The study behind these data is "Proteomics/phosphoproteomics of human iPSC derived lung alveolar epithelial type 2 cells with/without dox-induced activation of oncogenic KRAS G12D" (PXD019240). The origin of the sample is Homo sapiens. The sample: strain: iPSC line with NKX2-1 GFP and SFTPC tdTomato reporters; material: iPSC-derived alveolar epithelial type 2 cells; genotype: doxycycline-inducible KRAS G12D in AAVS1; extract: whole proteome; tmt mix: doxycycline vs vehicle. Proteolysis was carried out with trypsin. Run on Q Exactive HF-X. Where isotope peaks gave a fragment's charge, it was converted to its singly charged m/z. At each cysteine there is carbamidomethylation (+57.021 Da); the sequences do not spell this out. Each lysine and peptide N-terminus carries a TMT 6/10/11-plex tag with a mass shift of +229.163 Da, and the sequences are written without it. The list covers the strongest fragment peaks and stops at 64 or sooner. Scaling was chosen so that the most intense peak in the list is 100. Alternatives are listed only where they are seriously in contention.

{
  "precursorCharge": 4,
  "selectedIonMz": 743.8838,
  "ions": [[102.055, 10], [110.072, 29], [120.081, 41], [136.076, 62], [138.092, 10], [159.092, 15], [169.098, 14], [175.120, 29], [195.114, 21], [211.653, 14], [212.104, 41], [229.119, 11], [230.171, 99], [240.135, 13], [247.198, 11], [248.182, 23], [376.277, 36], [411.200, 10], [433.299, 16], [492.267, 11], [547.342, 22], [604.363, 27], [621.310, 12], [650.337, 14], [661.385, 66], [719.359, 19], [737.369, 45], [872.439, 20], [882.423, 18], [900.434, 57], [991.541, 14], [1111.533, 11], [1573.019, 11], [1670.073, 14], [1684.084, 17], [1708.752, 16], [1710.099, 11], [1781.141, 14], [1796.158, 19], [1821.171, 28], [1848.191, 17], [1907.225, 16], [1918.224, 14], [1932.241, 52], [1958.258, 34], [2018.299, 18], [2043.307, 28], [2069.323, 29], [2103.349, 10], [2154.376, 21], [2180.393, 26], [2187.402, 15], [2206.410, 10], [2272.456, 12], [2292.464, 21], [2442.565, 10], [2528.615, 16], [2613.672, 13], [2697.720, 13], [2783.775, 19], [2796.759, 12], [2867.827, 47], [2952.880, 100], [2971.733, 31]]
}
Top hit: ESGFSYPNFSLPAANGLSSGVGGGGGK [high, 90%]
Modified residues: only the fixed ones | Calculated mass: 2971.5081 Da | Mass error: -0.7 ppm | Explained intensity: 39% | Cleavages seen: 10 of 26 | Observed mass: 2971.506 Da | Residues the ladder does not order: E1-F4, P7-N8, F9-L17, S18-V21
Marked peaks: 230.17 is tag ion, 661.39 is y6+, 136.08 is imm. Y, 900.43 is b6+, 737.37 is b5+, 120.08 is imm. F, 376.28 is y1+, 604.36 is y5+, 547.34 is y4+, 872.44 is a6+, 719.36 is b5-H2O+, 882.42 is b6-H2O+, 433.30 is y2+, 650.34 is b4+, 991.54 is y10+, 240.14 is int PAA, 1111.53 is b8+, 411.20 is int PAANG, 102.06 is imm. E